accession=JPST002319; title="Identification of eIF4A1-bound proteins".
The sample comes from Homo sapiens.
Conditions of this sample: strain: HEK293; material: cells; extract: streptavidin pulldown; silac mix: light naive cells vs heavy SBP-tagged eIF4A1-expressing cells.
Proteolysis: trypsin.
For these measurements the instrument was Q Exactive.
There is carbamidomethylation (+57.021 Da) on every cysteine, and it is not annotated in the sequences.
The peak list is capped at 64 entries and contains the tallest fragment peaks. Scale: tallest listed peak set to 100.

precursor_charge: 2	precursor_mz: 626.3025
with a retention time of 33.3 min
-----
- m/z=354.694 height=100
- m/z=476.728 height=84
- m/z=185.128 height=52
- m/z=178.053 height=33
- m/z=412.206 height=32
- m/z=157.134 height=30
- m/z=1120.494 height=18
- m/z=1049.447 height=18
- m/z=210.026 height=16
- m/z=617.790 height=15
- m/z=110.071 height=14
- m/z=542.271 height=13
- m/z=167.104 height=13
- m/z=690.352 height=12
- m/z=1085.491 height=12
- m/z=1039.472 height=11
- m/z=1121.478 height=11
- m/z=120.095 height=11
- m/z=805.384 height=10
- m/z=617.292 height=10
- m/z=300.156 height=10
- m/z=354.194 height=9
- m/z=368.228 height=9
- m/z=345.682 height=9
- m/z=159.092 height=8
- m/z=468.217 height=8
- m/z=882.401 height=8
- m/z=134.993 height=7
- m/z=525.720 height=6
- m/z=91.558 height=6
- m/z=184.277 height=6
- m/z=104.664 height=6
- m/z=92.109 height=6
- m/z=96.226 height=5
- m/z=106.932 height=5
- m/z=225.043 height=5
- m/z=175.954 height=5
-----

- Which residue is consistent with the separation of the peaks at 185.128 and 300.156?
  Delta = 115.028; match: aspartate (D) (residue mass 115.027).

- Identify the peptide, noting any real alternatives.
  IADEDR(+10.01)GNWR(+10.01)
Est. probability: 99%

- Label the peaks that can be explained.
  542.27 [y4] | 354.69 [y5++] | 412.21 [y6++] | 476.73 [y7++] | 185.13 [b2] | 300.16 [b3] | 1120.49 [y9-H2O] | 1121.48 [y9-NH3] | 157.13 [a2] | 617.29 [p-H2O++] | 617.79 [p-NH3++] | 159.09 [imm(W)]

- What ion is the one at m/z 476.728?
  m/z 476.728 is due to y7++, that is, the last 7 residues (EDRGNWR), charge 2+.

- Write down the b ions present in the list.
  b2 and b3.